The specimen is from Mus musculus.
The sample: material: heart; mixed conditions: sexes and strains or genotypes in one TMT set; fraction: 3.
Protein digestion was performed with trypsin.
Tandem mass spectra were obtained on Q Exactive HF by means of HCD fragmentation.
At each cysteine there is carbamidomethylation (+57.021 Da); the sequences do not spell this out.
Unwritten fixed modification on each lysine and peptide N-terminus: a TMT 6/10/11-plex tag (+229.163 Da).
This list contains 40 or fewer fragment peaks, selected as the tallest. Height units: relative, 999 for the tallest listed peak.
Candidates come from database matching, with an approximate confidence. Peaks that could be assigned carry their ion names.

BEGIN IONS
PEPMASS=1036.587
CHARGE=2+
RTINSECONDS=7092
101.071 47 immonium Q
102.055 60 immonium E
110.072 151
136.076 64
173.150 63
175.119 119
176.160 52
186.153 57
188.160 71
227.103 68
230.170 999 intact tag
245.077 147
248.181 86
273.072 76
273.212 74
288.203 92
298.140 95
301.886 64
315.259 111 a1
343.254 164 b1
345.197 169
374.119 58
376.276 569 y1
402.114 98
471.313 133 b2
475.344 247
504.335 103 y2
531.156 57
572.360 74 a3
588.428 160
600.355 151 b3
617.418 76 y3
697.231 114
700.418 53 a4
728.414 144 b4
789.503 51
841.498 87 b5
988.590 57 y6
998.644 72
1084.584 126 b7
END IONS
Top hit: LQEQLQDLEELQK (99%)
PTMs: only the fixed ones; Calculated monoisotopic mass: 2071.1567 Da; Cleavages seen: 9 of 12; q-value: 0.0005; Protein match: Nuclear mitotic apparatus protein 1 (Numa1, E9Q7G0); Protein's organism: Mus musculus